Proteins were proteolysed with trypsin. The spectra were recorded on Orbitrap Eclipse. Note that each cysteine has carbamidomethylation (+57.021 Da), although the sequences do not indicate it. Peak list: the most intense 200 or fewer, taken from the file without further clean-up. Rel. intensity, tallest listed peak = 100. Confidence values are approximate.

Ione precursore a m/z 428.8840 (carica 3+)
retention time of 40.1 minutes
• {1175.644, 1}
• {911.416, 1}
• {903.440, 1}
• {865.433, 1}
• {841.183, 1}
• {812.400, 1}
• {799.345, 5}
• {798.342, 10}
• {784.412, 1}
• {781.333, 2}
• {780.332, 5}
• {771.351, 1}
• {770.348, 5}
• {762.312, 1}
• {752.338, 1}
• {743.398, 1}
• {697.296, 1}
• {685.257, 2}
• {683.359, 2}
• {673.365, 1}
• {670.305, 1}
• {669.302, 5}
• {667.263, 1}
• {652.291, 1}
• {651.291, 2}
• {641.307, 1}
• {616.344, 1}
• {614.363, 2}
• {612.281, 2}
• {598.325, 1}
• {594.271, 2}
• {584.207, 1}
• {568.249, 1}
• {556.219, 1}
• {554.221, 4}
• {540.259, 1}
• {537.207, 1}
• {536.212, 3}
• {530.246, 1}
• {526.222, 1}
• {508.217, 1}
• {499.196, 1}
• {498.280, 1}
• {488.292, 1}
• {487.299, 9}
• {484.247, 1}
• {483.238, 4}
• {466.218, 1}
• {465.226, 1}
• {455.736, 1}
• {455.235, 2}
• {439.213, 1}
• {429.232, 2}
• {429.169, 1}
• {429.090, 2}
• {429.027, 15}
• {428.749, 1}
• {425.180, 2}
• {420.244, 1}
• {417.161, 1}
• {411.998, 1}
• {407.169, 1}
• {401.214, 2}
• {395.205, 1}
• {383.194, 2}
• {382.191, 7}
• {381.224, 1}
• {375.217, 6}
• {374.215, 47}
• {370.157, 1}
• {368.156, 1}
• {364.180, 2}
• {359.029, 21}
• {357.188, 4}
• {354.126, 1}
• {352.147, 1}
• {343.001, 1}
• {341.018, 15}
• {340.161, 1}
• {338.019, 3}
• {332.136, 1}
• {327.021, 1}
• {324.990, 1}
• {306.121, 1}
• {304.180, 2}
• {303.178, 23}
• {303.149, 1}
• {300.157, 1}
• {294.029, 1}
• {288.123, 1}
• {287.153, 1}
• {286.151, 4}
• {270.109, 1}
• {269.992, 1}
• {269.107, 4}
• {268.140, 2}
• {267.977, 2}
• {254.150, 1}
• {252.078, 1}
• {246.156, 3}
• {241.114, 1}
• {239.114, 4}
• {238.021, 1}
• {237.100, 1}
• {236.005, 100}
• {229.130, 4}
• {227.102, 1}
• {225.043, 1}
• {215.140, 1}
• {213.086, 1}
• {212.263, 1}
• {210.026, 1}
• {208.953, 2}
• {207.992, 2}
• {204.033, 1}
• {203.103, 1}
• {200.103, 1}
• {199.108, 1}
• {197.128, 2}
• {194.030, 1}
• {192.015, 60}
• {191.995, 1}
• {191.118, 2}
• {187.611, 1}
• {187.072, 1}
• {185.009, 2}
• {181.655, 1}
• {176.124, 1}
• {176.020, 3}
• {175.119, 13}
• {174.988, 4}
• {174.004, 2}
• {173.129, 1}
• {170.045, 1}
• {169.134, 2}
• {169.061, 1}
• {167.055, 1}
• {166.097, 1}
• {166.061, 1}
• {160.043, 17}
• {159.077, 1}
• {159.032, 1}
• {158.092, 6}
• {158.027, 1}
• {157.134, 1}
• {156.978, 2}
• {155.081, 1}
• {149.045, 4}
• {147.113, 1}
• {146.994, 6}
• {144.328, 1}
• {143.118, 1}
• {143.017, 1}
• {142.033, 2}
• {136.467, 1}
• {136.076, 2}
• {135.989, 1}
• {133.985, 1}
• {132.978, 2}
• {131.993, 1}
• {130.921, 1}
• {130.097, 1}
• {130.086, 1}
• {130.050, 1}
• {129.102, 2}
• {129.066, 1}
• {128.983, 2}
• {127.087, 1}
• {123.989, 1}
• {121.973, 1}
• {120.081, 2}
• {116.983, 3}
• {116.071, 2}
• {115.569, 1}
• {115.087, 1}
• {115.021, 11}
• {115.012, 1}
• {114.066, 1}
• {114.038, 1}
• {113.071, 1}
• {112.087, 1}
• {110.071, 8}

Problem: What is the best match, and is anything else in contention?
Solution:
1. LMHTEGEIAGAR [99%]

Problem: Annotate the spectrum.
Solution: {"110.071": "imm(H)", "112.087": "imm(R-17)", "158.092": "y1-17", "175.119": "y1", "176.124": "y1+i", "187.611": "y4^2", "200.103": "AGA internal", "229.130": "y2-17", "246.156": "y2", "286.151": "y3-17", "287.153": "y3-17+i", "300.157": "y6-17^2", "303.178": "y3", "304.180": "y3+i", "352.147": "MHT-18 internal", "357.188": "y4-17", "364.180": "b3-18", "368.156": "HTE internal", "370.157": "MHT internal", "374.215": "y4", "375.217": "y4+i", "382.191": "b3", "383.194": "b3+i", "417.161": "TEGE internal", "425.180": "HTEG internal", "465.226": "b4-18", "483.238": "b4", "487.299": "y5", "499.196": "MHTE internal", "594.271": "b5-18", "598.325": "y6-18", "612.281": "b5", "616.344": "y6", "641.307": "a6", "651.291": "b6-18", "652.291": "b6-18+i", "669.302": "b6", "670.305": "b6+i", "673.365": "y7", "770.348": "a7", "771.351": "a7+i", "780.332": "b7-18", "781.333": "b7-18+i", "798.342": "b7", "799.345": "b7+i"}